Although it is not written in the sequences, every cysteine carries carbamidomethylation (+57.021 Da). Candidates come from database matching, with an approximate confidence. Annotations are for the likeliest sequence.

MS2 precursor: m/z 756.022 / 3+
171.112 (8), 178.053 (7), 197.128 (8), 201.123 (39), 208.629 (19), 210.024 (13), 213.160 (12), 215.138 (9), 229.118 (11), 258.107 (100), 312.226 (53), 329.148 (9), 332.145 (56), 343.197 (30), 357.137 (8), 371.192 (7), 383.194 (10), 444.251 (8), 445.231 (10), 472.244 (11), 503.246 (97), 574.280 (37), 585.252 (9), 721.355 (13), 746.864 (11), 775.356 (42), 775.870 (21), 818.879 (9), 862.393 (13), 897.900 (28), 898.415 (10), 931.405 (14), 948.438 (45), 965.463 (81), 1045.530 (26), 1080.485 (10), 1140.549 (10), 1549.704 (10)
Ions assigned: 503.246 -> y(5) | 574.280 -> y(6) +A | 721.355 -> y(7) +F | 965.463 -> y(9) +PF | 1080.485 -> y(10) +D | 1549.704 -> y(14) | 775.356 -> y(14)²⁺ | 818.879 -> y(15)²⁺ +S | 862.393 -> y(16)²⁺ +S | 897.900 -> y(17)²⁺ +A | 948.438 -> y(18)²⁺ +T | 258.107 -> b(3) +AAD | 371.192 -> b(4) +I | 472.244 -> b(5) +T | 343.197 -> a(4) | 197.128 -> int. IT-H2O | 201.123 -> int. DI-CO | 215.138 -> int. IT | 229.118 -> int. DI | 357.137 -> int. PSGD | 585.252 -> int. PDEKD
ID: AADITASSPDEKDPFFAPSGDK
Confidence in the match: very high
Not ruled out: none close
Modifications: none; Matched intensity: 67%; Bond coverage: 11 of 21; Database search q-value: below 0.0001; Protein: Phenylacetic acid degradation protein PaaB (RAM_07950, A0A9R0U722); Taxon: Amycolatopsis mediterranei; Precursor neutral mass: 2265.044 Da; Stretches of unproven order: A1-D3, P9-K12, P14-F15, P18-K22

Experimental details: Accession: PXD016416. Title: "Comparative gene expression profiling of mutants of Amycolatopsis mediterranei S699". The sample is from Amycolatopsis mediterranei S699. Sample details: material: cells. Cleaved with trypsin. Acquired on Q Exactive.